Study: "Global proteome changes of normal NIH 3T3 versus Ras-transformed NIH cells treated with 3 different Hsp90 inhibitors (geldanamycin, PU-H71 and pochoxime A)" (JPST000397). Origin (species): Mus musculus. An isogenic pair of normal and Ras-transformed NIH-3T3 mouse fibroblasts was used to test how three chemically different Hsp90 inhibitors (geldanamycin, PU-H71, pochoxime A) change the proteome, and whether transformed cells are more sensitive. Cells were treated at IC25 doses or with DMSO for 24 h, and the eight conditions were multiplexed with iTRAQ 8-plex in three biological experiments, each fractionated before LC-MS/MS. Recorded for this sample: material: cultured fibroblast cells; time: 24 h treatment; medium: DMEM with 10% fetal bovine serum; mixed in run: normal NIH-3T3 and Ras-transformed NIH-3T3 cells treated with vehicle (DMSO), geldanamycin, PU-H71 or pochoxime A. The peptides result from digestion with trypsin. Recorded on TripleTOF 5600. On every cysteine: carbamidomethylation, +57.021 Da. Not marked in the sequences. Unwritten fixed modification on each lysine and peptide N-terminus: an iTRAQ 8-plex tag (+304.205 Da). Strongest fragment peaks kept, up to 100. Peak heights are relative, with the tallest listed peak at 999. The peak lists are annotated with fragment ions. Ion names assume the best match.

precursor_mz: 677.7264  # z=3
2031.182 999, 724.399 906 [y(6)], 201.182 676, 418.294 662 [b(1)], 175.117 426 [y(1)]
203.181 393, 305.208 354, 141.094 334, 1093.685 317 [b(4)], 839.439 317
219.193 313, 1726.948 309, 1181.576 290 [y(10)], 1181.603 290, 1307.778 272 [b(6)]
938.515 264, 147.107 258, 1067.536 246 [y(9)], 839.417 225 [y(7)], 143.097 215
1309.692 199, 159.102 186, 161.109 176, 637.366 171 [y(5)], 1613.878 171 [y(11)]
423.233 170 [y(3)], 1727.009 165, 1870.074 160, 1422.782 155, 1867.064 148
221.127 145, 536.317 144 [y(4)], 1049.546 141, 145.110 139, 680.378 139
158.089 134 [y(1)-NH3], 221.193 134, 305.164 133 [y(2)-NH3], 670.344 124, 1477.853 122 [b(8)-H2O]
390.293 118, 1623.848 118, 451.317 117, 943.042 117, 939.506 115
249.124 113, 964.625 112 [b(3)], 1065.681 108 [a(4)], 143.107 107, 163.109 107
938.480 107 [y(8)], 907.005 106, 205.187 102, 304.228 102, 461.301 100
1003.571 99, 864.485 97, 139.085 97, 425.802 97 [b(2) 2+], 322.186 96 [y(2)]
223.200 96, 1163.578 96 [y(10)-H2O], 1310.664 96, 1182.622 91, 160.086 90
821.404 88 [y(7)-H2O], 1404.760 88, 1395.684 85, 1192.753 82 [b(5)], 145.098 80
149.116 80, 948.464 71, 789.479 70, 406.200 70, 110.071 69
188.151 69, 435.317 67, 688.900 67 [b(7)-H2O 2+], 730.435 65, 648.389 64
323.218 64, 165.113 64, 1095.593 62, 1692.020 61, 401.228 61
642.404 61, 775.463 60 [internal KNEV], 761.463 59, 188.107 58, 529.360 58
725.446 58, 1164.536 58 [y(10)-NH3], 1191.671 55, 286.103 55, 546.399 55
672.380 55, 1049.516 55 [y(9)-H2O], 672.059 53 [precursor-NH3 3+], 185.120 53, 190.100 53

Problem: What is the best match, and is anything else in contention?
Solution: IKNEVDSTLTFR 99%

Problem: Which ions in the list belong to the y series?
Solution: y1, y2, y3, y4, y5, y6, y7, y8, y9, y10 and y11.